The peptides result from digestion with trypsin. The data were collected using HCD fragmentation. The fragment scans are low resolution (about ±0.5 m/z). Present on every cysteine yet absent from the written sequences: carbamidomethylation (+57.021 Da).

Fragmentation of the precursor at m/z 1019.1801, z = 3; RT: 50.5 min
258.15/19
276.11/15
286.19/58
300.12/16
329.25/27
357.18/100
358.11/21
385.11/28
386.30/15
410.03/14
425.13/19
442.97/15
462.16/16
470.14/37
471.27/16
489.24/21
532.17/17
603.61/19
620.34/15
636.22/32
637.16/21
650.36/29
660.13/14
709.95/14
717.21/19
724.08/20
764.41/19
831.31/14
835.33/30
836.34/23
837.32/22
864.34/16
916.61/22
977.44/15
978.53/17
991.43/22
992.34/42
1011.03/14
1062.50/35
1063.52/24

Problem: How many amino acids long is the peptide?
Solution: It has 29 residues.

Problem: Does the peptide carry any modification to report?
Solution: No, there is none to report.

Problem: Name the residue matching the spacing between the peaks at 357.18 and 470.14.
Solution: Taking the difference yields 112.96, in agreement with leucine or isoleucine (L/I), residue mass 113.08.

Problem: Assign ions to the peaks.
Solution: {"357.18": "b4", "286.19": "b3", "992.34": "b10", "470.14": "b5", "1062.50": "y10", "636.22": "y5", "835.33": "y7", "650.36": "b13^2", "1063.52": "y10 isotope", "991.43": "y9", "358.11": "b4 isotope", "489.24": "y4", "724.08": "b14^2", "764.41": "y6", "258.15": "a3 or y2-H2O", "864.34": "b9", "471.27": "b5 isotope", "276.11": "y2"}

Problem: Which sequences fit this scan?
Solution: GIDAIISGHQHGLFPSAEYAGVAQFNVEK
Match confidence: high

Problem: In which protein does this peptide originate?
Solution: Trifunctional nucleotide phosphoesterase protein YfkN (yfkN, O34313), residues 274 to 302.